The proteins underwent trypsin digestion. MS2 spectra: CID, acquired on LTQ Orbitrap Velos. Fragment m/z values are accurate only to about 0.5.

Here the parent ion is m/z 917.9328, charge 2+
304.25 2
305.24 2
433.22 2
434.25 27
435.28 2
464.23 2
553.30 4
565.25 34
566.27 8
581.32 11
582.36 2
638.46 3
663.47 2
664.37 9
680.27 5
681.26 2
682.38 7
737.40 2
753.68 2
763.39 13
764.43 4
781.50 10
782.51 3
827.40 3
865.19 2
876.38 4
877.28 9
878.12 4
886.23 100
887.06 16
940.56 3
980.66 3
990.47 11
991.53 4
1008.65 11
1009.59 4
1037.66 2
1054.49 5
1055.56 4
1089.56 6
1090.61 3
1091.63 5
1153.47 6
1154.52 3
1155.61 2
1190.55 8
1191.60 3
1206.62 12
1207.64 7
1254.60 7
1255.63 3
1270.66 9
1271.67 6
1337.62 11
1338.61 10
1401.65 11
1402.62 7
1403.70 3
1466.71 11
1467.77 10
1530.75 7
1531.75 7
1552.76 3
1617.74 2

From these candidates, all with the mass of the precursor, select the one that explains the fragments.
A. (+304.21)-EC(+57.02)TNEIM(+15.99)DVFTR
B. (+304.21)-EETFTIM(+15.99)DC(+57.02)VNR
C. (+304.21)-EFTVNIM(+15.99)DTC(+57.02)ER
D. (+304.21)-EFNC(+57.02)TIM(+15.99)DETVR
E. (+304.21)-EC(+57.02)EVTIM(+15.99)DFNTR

Option C. Matches (b and y ions) = 2 for A, 4 for B, 18 for C, 5 for D and 2 for E.

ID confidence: 99%
Peak annotations: 304.25 -> y2 | 434.25 -> b1 | 435.28 -> b1 13C | 464.23 -> y3 | 553.30 -> a2 | 565.25 -> y4 | 566.27 -> y4 13C | 581.32 -> b2 | 582.36 -> b2 13C | 664.37 -> b3-H2O | 680.27 -> y5 | 681.26 -> y5 13C | 682.38 -> b3 | 763.39 -> b4-H2O | 781.50 -> b4 | 782.51 -> b4 13C | 827.40 -> y6 | 940.56 -> y7 | 980.66 -> a6 | 990.47 -> b6-H2O | 1008.65 -> b6 | 1009.59 -> b6 13C | 1054.49 -> y8 | 1153.47 -> y9 | 1154.52 -> y9 13C | 1155.61 -> b7 | 1254.60 -> y10 | 1255.63 -> y10 13C | 1270.66 -> b8 | 1271.67 -> b8 13C | 1401.65 -> y11 | 1402.62 -> y11 13C | 1531.75 -> b10